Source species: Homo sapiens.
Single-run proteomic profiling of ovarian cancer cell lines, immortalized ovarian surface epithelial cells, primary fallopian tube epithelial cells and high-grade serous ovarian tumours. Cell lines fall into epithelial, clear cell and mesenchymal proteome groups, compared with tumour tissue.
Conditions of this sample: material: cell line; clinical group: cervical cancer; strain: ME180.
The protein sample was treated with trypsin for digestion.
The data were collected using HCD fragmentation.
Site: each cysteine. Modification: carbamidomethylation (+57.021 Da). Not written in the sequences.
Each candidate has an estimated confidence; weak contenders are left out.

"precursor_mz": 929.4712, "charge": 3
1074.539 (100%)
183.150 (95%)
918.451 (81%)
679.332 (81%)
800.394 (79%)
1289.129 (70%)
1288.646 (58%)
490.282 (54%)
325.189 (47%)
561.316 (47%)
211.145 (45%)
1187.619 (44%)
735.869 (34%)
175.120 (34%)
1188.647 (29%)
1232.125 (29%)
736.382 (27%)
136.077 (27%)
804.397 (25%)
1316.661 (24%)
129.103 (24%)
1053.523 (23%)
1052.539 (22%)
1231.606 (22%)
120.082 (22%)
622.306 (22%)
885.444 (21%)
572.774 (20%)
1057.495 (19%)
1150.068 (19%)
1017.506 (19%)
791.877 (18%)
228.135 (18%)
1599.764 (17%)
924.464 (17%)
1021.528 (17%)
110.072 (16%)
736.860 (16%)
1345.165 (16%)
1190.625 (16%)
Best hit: PLNYEENRQVNLEIGVNNEAPFAR (99%)
Calculated mass: 2785.3784 Da
Matched intensity: 78%
Protein match: Desmocollin-3 (DSC3, Q14574)
Residues: 422-445
Measured neutral mass: 2785.392 Da
Residues the ladder does not order: E5-Q9, N18-E19, P21-A23
Ion assignments:
175.12: y1
490.28: y4
561.32: y5
804.40: y7
918.45: y8
1017.51: y9
1074.54: y10
1187.62: y11
1316.66: y12
1150.07: y20^2
1231.61: y21^2
1288.65: y22^2
1345.17: y23^2
211.15: b2
325.19: b3
572.77: b9^2
622.31: b10^2
679.33: b11^2
735.87: b12^2
1599.76: b13
800.39: b13^2
885.44: b15^2
1057.50: y10-NH3
791.88: b13-NH3^2
183.15: a2
228.14: internal-LN
120.08: Imm-F
136.08: Imm-Y